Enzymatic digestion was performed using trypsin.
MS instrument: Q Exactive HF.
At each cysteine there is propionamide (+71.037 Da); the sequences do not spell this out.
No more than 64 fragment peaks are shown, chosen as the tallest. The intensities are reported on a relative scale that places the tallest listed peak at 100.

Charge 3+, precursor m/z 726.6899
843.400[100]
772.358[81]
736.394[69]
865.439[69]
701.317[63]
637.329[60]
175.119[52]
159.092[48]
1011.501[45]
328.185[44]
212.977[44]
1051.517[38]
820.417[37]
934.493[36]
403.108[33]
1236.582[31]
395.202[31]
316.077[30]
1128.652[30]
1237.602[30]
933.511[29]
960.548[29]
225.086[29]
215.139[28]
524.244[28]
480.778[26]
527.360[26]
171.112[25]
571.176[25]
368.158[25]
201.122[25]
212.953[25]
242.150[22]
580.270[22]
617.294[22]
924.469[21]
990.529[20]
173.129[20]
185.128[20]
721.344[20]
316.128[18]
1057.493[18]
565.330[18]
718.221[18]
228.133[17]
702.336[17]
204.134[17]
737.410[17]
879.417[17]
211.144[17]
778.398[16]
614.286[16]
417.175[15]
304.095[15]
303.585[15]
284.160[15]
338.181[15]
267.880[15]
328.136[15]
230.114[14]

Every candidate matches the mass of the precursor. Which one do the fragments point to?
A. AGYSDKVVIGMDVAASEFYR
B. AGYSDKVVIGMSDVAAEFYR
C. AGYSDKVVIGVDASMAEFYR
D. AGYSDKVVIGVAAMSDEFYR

Candidate A. The matched b and y ions number 12 for A, 8 for B, 7 for C and 7 for D.

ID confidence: very high, 99%
Fragment matches: 843.400 (y7+) | 772.358 (y6+) | 701.317 (y5+) | 175.119 (y1+) | 820.417 (b8+) | 1236.582 (b12+) | 933.511 (b9+) | 242.150 (internal VAA) | 924.469 (y8-H2O+) | 990.529 (b10+) | 721.344 (b7+) | 1057.493 (y9+) | 614.286 (y4+) | 417.175 (internal IGMD) | 304.095 (internal GMD) | 338.181 (y2+) | 230.114 (internal AAS)